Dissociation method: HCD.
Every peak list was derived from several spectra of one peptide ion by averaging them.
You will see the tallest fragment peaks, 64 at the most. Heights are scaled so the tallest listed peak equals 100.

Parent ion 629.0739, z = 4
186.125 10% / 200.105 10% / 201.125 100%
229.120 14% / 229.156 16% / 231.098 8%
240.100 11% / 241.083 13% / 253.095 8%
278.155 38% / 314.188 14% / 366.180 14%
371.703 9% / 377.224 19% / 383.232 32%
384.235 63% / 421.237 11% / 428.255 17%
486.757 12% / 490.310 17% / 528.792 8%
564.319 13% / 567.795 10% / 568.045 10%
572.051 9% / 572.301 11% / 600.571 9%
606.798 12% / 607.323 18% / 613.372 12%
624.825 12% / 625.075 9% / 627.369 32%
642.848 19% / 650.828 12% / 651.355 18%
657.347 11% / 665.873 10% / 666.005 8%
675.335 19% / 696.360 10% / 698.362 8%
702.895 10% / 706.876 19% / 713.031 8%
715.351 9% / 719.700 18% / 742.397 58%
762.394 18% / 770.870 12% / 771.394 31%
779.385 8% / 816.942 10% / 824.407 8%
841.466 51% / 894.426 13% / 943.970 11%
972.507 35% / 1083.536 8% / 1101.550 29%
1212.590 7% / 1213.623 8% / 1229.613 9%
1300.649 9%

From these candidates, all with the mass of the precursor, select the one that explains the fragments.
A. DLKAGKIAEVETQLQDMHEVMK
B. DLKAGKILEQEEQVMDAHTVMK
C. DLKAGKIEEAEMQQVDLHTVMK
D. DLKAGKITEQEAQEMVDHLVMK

Answer D: DLKAGKITEQEAQEMVDHLVMK. Matching b and y ions: 9 for A, 9 for B, 9 for C and 30 for D.

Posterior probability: 0.99
Ion assignments: internal GK at 186.125, internal AQ at 200.105, a2 at 201.125, b2 at 229.120, internal TE at 231.098, internal DH at 253.095, y2 at 278.155, y5^2 at 314.188, internal DHL at 366.180, y6^2 at 371.703, y3 at 377.224, y7^2 at 421.237, b4 at 428.255, y8^2 at 486.757, y4 at 490.310, y20^4 at 572.051, y20^4 M+1 at 572.301, y10-17^2 at 606.798, b11^2 at 607.323, b6 at 613.372, p-17^4 at 624.825, p-17^4 M+1 at 625.075, y5 at 627.369, b12^2 at 642.848, y11^2 at 650.828, b18^3 at 675.335, b13-17^2 at 698.362, b13^2 at 706.876, b19^3 at 713.031, y12^2 at 715.351, y19^3 at 719.700, y6 at 742.397, y20^3 at 762.394, y13-17^2 at 770.870, b14^2 at 771.394, y13^2 at 779.385, y7 at 841.466, y15^2 at 894.426, b17^2 at 943.970, y8 at 972.507, y9-18 at 1083.536, y9 at 1101.550, y10-17 at 1212.590, y10 at 1229.613, y11 at 1300.649